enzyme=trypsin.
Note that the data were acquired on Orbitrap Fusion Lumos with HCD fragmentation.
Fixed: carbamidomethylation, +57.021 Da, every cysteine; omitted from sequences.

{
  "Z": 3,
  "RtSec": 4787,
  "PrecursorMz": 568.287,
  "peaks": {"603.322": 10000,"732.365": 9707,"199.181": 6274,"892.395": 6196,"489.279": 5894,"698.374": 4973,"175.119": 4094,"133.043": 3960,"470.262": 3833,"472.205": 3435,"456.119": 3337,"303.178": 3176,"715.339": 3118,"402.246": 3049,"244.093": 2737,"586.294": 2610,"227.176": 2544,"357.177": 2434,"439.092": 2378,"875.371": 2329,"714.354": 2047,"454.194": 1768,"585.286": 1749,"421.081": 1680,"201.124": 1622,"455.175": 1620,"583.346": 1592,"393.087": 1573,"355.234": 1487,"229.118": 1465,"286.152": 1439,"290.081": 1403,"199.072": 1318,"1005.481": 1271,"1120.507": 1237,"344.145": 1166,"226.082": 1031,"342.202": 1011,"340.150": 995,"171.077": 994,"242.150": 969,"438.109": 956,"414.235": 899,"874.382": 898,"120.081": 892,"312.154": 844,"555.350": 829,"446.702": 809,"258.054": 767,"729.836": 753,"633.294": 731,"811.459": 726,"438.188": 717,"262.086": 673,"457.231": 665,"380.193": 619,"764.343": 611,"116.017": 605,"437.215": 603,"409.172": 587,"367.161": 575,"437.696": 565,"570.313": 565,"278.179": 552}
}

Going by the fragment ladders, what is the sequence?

For the precursor at m/z 568.287 in charge state 3+, the neutral mass is 1701.839 Da.

y ions in order from the C-terminus, measured from water plus a proton (19.018):
y1 175.119: +156.101 = R
y2 303.178: +128.059 = Q
y3 402.246: +99.068 = V
y4 489.279: +87.033 = S
y5 603.322: +114.043 = N
y6 732.365: +129.043 = E
y7 892.395: +160.030 = C(+57.02)
y8 1005.481: +113.086 = L/I
y9 1120.507: +115.026 = D
Subtracting the last y ion from MH+: 582.34 = a gap, left open

b ladder as read from the N-terminus, with a proton (1.007) as the base:
b2 227.176: +226.169 = tentatively L/I + L/I
b3 355.234: +128.058 = Q
b4 470.262: +115.028 = D
b5 583.346: +113.084 = L/I
b6 698.374: +115.028 = D
b7 811.459: +113.085 = L/I

Reading, N- to C-terminus: [gap 226.169]QDLDLCENSVQR (unresolved stretches are given as masses). Read L as L or I.

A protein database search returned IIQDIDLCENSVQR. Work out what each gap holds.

Gap 226.169 -> II (226.168)
Its calculated mass is 1701.836 Da, and the precursor gives 1701.839.

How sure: near certain, 99%
Labelled peaks:
  175.119 y1
  303.178 y2
  402.246 y3
  489.279 y4
  603.322 y5
  732.365 y6
  892.395 y7
  446.702 y7^2
  1005.481 y8
  1120.507 y9
  227.176 b2
  355.234 b3
  470.262 b4
  583.346 b5
  698.374 b6
  811.459 b7
  286.152 y2-NH3
  586.294 y5-NH3
  714.354 y6-H2O
  715.339 y6-NH3
  874.382 y7-H2O
  875.371 y7-NH3
  437.696 y7-H2O^2
  438.188 y7-NH3^2
  729.836 y12-H2O^2
  199.181 a2
  555.350 a5
  201.124 DI-CO internal
  229.118 DI internal
  242.150 IQ internal
  244.093 QD internal
  262.086 CE-CO internal
  290.081 CE internal
  342.202 IDL internal
  344.145 DID internal
  357.177 IQD internal
  457.231 DIDL internal
  472.205 QDID internal
  133.043 imm C(cam)